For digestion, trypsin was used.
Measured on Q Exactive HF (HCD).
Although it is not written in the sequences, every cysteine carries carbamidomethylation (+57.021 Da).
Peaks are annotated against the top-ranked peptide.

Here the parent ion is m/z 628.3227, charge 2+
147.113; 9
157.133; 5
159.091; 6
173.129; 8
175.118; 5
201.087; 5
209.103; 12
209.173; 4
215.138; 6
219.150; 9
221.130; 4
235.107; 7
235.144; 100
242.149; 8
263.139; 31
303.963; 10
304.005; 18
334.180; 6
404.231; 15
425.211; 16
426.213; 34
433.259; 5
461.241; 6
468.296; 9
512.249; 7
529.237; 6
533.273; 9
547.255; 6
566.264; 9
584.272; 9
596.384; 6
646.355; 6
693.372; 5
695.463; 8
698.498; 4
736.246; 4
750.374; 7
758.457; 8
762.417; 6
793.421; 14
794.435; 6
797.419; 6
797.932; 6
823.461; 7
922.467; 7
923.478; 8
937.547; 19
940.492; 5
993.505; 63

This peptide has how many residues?
The peptide has 10 residues.

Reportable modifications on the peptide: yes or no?
Modifications to report: none.

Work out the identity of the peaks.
{"y1 +K": 147.113, "y3 +WA": 404.231, "y4 +E": 533.273, "y5 +L": 646.355, "y6 +F": 793.421, "y7 +E": 922.467, "y8 +A": 993.505, "b2 +YV": 263.139, "b3 +A": 334.180, "a2": 235.144, "AE internal": 201.087, "AEFL internal": 461.241, "imm. W": 159.091}

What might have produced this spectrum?
YVAEFLEWAK
Assignment confidence: secure, 99%